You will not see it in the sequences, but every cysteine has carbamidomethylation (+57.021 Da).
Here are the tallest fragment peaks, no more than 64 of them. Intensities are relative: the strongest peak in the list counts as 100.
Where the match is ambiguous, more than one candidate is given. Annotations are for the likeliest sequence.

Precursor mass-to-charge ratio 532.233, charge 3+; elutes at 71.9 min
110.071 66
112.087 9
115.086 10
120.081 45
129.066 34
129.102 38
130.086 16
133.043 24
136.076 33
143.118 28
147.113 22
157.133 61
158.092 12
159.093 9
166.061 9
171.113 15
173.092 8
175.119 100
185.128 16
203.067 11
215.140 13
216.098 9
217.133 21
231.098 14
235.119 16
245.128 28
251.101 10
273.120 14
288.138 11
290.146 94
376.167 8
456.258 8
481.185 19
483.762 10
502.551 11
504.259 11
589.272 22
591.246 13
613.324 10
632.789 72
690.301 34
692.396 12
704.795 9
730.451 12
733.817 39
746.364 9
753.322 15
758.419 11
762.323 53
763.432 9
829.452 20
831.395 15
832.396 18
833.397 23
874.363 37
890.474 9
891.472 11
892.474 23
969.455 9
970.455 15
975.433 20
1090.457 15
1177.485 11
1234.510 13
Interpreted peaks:
175.119	y1+ +R
290.146	y2+ +D
591.246	y4+ +WD
874.363	y7+ +PGE
589.272	y9++ +FR
632.789	y10++ +S
690.301	y11++ +D
733.817	y12++ +S
762.323	y13++ +G
129.066	b2+ +AG
216.098	b3+ +S
158.092	y1-NH3+
273.120	y2-NH3+
753.322	y13-H2O++
203.067	int SD
112.087	imm(R-NH3)
120.081	imm(F)
159.093	imm(W)
Best candidate: AGSDSFRPGEWDDR
Certainty: 99%
Other possibilities: none
Molecular formula: C67H95N21O25; Monoisotopic mass: 1593.6808 Da; Intensity explained: 44%; Cleavages seen: 9 of 13; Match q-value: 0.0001; Species: Mus musculus

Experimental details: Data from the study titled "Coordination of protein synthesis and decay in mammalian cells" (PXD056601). The sample was obtained from Mus musculus. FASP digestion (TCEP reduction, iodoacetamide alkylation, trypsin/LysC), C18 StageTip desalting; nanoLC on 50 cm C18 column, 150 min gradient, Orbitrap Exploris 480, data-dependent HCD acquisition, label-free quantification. Digest: trypsin. Measured on Orbitrap Exploris 480 (HCD).